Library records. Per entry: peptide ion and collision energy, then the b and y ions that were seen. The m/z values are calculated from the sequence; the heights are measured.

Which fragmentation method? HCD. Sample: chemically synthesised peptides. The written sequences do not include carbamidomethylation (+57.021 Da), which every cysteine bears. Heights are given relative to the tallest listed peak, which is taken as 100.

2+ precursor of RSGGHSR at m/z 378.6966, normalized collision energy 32
mz: 175.119, int: 100 [y1] | mz: 244.140, int: 6 [b2] | mz: 248.125, int: 34 [b5++] | mz: 257.130, int: 7 [y5++]
mz: 262.151, int: 12 [y2] | mz: 291.641, int: 29 [b6++] | mz: 300.646, int: 15 [y6++] | mz: 358.183, int: 28 [b4]
mz: 399.210, int: 6 [y3] | mz: 456.231, int: 5 [y4] | mz: 495.242, int: 35 [b5] | mz: 513.253, int: 38 [y5]
mz: 582.274, int: 32 [b6] | mz: 600.285, int: 86 [y6]

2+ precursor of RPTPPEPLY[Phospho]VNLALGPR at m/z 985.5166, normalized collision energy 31
mz: 175.119, int: 5 [y1] | mz: 254.161, int: 100 [b2] | mz: 272.172, int: 6 [y2] | mz: 329.193, int: 17 [y3]
mz: 355.209, int: 42 [b3] | mz: 442.277, int: 15 [y4] | mz: 513.314, int: 7 [y5] | mz: 678.357, int: 51 [b6]
mz: 740.441, int: 6 [y7] | mz: 808.416, int: 8 [y14++] | mz: 1292.676, int: 45 [y11] | mz: 1518.772, int: 10 [y13]
mz: 1528.756, int: 8 [b13] | mz: 1615.824, int: 28 [y14] | mz: 1641.840, int: 7 [b14] | mz: 1698.861, int: 14 [b15]
mz: 1716.872, int: 18 [y15]

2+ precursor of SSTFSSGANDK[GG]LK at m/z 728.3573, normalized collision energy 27
mz: 147.113, int: 7 [y1] | mz: 175.071, int: 5 [b2] | mz: 260.197, int: 5 [y2] | mz: 276.119, int: 11 [b3]
mz: 423.187, int: 5 [b4] | mz: 473.751, int: 3 [y8++] | mz: 502.335, int: 8 [y3] | mz: 510.219, int: 5 [b5]
mz: 517.267, int: 7 [y9++] | mz: 590.801, int: 13 [y10++] | mz: 597.251, int: 2 [b6] | mz: 617.362, int: 7 [y4]
mz: 641.325, int: 14 [y11++] | mz: 684.841, int: 3 [y12++] | mz: 725.310, int: 1 [b8] | mz: 731.405, int: 16 [y5]
mz: 802.442, int: 15 [y6] | mz: 859.463, int: 55 [y7] | mz: 946.495, int: 68 [y8] | mz: 1033.527, int: 100 [y9]
mz: 1180.596, int: 27 [y10] | mz: 1196.518, int: 2 [b11] | mz: 1281.643, int: 6 [y11] | mz: 1309.602, int: 3 [b12]

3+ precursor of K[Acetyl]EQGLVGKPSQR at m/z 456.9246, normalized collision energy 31
mz: 175.119, int: 6 [y1] | mz: 244.135, int: 15 [y4++] | mz: 300.155, int: 11 [b2] | mz: 303.178, int: 2 [y2]
mz: 308.182, int: 2 [y5++] | mz: 336.693, int: 5 [y6++] | mz: 386.227, int: 7 [y7++] | mz: 390.210, int: 7 [y3]
mz: 428.214, int: 7 [b3] | mz: 442.769, int: 3 [y8++] | mz: 471.280, int: 11 [y9++] | mz: 485.235, int: 7 [b4]
mz: 487.262, int: 100 [y4] | mz: 535.309, int: 15 [y10++] | mz: 598.320, int: 7 [b5] | mz: 599.831, int: 14 [y11++]
mz: 615.357, int: 5 [y5] | mz: 672.379, int: 38 [y6] | mz: 697.388, int: 2 [b6] | mz: 754.409, int: 2 [b7]
mz: 771.447, int: 16 [y7] | mz: 884.531, int: 3 [y8] | mz: 941.553, int: 5 [y9]

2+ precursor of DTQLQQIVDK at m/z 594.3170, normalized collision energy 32
mz: 147.113, int: 31 [y1] | mz: 217.082, int: 35 [b2] | mz: 262.140, int: 73 [y2] | mz: 345.140, int: 46 [b3]
mz: 361.208, int: 63 [y3] | mz: 365.708, int: 2 [y6++] | mz: 458.225, int: 21 [b4] | mz: 474.292, int: 37 [y4]
mz: 486.280, int: 3 [y8++] | mz: 536.803, int: 2 [y9++] | mz: 602.351, int: 43 [y5] | mz: 730.409, int: 79 [y6]
mz: 827.426, int: 4 [b7] | mz: 843.493, int: 100 [y7] | mz: 971.552, int: 27 [y8]

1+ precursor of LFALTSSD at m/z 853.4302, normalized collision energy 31
mz: 221.077, int: 11 [y2] | mz: 261.160, int: 50 [b2] | mz: 308.109, int: 9 [y3] | mz: 332.197, int: 100 [b3]
mz: 409.157, int: 10 [y4] | mz: 445.281, int: 7 [b4] | mz: 522.241, int: 5 [y5] | mz: 546.329, int: 7 [b5]
mz: 593.278, int: 2 [y6] | mz: 633.361, int: 2 [b6]